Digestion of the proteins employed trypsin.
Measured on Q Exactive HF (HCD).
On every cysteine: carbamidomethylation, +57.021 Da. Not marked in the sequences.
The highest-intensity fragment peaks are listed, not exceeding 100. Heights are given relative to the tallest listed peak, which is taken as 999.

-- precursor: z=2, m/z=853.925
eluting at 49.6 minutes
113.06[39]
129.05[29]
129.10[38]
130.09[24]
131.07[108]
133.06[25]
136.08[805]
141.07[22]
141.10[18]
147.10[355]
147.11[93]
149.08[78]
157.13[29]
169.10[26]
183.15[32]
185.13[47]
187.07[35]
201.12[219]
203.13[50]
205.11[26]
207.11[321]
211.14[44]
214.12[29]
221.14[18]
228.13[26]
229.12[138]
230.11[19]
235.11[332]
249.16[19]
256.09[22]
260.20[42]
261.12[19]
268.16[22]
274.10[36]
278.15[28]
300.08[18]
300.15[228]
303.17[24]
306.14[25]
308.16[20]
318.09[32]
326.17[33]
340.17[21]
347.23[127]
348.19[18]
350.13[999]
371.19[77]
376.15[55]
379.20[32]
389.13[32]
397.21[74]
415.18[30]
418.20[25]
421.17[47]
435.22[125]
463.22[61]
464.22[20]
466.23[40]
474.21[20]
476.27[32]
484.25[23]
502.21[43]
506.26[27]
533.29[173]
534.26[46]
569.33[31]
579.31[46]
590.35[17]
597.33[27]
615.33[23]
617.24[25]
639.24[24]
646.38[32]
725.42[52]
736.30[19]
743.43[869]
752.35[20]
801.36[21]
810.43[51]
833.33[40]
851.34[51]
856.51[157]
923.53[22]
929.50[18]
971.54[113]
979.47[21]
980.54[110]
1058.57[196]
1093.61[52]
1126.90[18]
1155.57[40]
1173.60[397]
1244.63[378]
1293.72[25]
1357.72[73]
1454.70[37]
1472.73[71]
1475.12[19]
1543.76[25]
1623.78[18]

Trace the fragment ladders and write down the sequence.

The neutral mass of the precursor (m/z 853.925, 2+) is 1705.835 Da.

y-ion series, C-terminus onward, starting at 19.018 (water plus a proton):
y1 147.11: +128.09 = K
y2 260.20: +113.09 = L/I
y3 347.23: +87.03 = S
y4 476.27: +129.04 = E
y5 533.29: +57.02 = G
y6 646.38: +113.09 = L/I
y7 743.43: +97.05 = P
y8 856.51: +113.08 = L/I
y9 971.54: +115.03 = D
y10 1058.57: +87.03 = S
y11 1173.60: +115.03 = D
y12 1244.63: +71.03 = A
y13 1357.72: +113.09 = L/I
From: last y ion; to: whole peptide (MH+); difference: 349.12 = maybe W + Y; order not shown

Stepping through the b ions from the N-terminus, beginning from a proton (1.007):
b2 235.11: +234.10 = maybe A + Y, or F + S, or H + P; order not shown
b3 350.13: +115.02 = D
b4 463.22: +113.09 = L/I
b5 534.26: +71.04 = A
b? 851.34: +317.08 = a stretch that the mass alone does not identify

Combined: <234.10>DLADSDLPLGESLK. These steps give only the mass of each gap. Any L could be I.

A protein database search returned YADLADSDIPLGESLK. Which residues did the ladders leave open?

234.10 = YA (calculated 234.100)
Whole peptide: calculated 1705.841 Da, measured 1705.835.

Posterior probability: 99%
Annotation: 129.10 is y1-18, 130.09 is y1-17, 136.08 is immonium Y, 147.11 is y1, 157.13 is int LA-28, 183.15 is int IP-28, 185.13 is int LA, 187.07 is int AD, 201.12 is int SL, 207.11 is a2, 211.14 is int IP, 229.12 is int DL, 235.11 is b2, 256.09 is int ADS-18, 260.20 is y2, 268.16 is int PLG, 274.10 is int ADS, 300.08 is int DSD-18, 300.15 is int ADL, 318.09 is int DSD, 326.17 is int DIP, 347.23 is y3, 350.13 is b3, 371.19 is int ADLA, 389.13 is int ADSD, 397.21 is int PLGE, 415.18 is int DLAD, 435.22 is a4, 463.22 is b4, 476.27 is y4, 506.26 is a5, 533.29 is y5, 534.26 is b5, 646.38 is y6, 725.42 is y7-18, 743.43 is y7, 833.33 is b8-18, 851.34 is b8, 856.51 is y8, 971.54 is y9, 1058.57 is y10, 1173.60 is y11, 1244.63 is y12, 1357.72 is y13